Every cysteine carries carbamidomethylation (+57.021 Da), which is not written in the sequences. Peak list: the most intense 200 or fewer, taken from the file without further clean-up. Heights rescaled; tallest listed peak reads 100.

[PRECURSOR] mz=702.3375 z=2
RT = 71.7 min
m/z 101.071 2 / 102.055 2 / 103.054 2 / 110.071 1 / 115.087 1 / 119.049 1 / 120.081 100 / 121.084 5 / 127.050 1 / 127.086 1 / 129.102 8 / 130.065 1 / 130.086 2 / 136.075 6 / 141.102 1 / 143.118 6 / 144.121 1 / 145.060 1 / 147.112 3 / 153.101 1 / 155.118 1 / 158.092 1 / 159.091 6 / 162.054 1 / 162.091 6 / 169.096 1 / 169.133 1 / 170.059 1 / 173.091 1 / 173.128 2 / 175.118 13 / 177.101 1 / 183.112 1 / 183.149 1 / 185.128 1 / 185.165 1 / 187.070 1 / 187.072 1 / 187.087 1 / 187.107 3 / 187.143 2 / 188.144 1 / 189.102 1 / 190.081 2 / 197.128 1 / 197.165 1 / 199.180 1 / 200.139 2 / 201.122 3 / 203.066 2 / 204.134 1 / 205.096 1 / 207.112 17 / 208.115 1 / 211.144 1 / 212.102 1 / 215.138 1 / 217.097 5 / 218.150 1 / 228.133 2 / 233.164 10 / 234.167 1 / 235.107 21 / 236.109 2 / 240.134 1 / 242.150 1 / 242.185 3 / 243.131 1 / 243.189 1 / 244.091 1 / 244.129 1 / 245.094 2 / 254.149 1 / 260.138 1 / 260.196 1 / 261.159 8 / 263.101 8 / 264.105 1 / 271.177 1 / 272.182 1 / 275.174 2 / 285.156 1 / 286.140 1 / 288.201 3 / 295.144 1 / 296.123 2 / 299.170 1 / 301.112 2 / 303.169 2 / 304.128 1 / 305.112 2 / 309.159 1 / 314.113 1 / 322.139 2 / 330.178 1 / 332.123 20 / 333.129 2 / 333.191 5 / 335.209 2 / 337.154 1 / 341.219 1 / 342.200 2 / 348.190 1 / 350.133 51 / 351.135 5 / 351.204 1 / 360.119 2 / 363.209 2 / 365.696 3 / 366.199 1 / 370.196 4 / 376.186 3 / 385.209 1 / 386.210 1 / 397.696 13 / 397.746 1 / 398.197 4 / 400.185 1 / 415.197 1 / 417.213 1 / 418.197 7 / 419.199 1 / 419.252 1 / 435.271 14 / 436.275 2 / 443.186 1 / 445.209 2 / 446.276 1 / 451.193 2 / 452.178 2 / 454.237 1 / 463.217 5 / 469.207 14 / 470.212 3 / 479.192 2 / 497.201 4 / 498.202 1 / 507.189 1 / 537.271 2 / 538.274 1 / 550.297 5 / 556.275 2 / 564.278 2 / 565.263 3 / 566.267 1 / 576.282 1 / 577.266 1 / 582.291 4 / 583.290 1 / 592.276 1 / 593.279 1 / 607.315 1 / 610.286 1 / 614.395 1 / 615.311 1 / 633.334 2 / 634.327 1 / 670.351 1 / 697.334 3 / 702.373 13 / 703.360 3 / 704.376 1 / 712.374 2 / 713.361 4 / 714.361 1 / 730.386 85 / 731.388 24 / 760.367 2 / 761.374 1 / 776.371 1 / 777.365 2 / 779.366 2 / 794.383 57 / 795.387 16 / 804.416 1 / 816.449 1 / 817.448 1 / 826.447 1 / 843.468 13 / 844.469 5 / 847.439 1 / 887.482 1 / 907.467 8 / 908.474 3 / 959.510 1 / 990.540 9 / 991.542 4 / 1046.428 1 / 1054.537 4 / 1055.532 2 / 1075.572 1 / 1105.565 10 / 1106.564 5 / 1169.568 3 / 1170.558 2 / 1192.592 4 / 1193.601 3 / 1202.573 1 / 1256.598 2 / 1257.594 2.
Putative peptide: FSDFLPM(+15.99)DFLR
Chance of being right: 0.99
Could also be: n/a
Mods: oxidation on M7 | Mass error: +0.9 ppm | Intensity explained: 76% | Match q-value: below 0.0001 | From protein: Protein fucoxanthin chlorophyll a/c protein (Lhcr4, B7FQE1) | Residues: 71-81 | Species: Phaeodactylum tricornutum
Matched peaks: 175.118 y1, 288.201 y2, 435.271 y3, 550.297 y4, 697.334 y5, 794.383 y6, 397.696 y6²⁺, 907.467 y7, 454.237 y7²⁺, 1054.537 y8, 1169.568 y9, 1256.598 y10, 235.107 b2, 350.133 b3, 497.201 b4, 610.286 b5, 158.092 y1-NH3, 271.177 y2-NH3, 633.334 y5-CH4SO, 730.386 y6-CH4SO, 776.371 y6-H2O, 777.365 y6-NH3, 365.696 y6-CH4SO²⁺, 843.468 y7-CH4SO, 990.540 y8-CH4SO, 1105.565 y9-CH4SO, 576.282 y9-H2O²⁺, 1192.592 y10-CH4SO, 217.097 b2-H2O, 332.123 b3-H2O, 479.192 b4-H2O, 592.276 b5-H2O, 207.112 a2, 322.139 a3, 469.207 a4, 582.291 a5, 183.149 int. LP-CO, 203.066 int. SD, 211.144 int. LP, 233.164 int. FL-CO, 245.094 int. PM(+15.99), 261.159 int. FL, 263.101 int. DF, 360.119 int. PM(+15.99)D, 376.186 int. DFL, 463.217 int. SDFL, 507.189 int. PM(+15.99)DF, 120.081 immonium F, 121.084 immonium F iso1, 208.115 a2 iso1, 234.167 int. FL-CO iso1, 236.109 b2 iso1, 264.105 int. DF iso1, 333.129 b3-H2O iso1, 351.135 b3 iso1, 366.199 y6-CH4SO²⁺ iso1, 398.197 y6²⁺ iso1, 436.275 y3 iso1, 470.212 a4 iso1, 498.202 b4 iso1, 583.290 a5 iso1, 593.279 b5-H2O iso1, 731.388 y6-CH4SO iso1, 795.387 y6 iso1, 844.469 y7-CH4SO iso1, 908.474 y7 iso1, 991.542 y8-CH4SO iso1, 1055.532 y8 iso1, 1106.564 y9-CH4SO iso1, 1193.601 y10-CH4SO iso1, 1257.594 y10 iso1

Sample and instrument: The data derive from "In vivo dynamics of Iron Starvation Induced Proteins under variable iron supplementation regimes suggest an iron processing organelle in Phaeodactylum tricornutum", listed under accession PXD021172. Organism of origin: Phaeodactylum tricornutum. Recorded for this sample: material: cells. The sample was digested using trypsin. The spectra were recorded on Q Exactive Plus.